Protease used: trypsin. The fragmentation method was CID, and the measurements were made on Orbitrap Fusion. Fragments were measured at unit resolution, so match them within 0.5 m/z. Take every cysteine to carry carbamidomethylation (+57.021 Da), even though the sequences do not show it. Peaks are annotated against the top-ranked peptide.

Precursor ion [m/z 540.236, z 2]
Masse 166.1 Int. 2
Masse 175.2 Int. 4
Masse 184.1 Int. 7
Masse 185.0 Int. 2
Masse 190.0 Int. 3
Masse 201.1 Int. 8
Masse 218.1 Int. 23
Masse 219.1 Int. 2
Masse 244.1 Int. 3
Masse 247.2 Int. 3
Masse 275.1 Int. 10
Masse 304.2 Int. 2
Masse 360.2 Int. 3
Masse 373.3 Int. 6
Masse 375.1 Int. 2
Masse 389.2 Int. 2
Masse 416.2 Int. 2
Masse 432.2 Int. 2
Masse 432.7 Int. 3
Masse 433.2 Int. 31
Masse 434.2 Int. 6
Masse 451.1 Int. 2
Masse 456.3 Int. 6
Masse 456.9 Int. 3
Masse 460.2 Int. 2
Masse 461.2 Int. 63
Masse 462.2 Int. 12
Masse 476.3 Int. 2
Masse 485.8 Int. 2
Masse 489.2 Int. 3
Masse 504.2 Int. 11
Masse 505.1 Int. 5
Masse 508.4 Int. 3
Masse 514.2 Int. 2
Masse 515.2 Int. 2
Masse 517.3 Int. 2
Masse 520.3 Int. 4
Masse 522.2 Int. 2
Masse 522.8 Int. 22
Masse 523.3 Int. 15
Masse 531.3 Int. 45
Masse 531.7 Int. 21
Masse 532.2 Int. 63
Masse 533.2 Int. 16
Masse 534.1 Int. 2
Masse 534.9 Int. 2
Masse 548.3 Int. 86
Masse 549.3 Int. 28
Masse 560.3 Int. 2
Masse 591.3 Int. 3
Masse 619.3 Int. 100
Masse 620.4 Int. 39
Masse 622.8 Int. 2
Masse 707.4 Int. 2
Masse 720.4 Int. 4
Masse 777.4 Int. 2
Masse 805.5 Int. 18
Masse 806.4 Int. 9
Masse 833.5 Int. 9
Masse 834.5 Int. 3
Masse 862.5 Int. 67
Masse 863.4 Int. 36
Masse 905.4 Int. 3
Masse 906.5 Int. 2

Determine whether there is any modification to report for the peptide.
Modifications to report: none.

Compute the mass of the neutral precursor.
Using (m/z − 1.00728) × 2, the mass is 1078.457 Da.

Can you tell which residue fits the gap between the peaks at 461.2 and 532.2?
The residue mass of alanine (A) is 71.0, which matches the gap of 71.0.

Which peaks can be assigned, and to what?
175.2  y1 +R
304.2  y2 +E
548.3  y4 +PF
619.3  y5 +A
805.5  y6 +W
862.5  y7 +G
218.1  b2 +GC
275.1  b3 +G
461.2  b4 +W
532.2  b5 +A
905.4  b8 +PFE
201.1  b2-NH3
514.2  b5-H2O
190.0  a2
247.2  a3
504.2  a5
433.2  y3-H2O or a4
531.3  precursor-H2O^2+
462.2  b4 isotope
533.2  b5 isotope
549.3  y4 isotope
620.4  y5 isotope
806.4  y6 isotope
863.4  y7 isotope
906.5  b8 isotope

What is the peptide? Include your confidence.
GCGWAPFER - near certain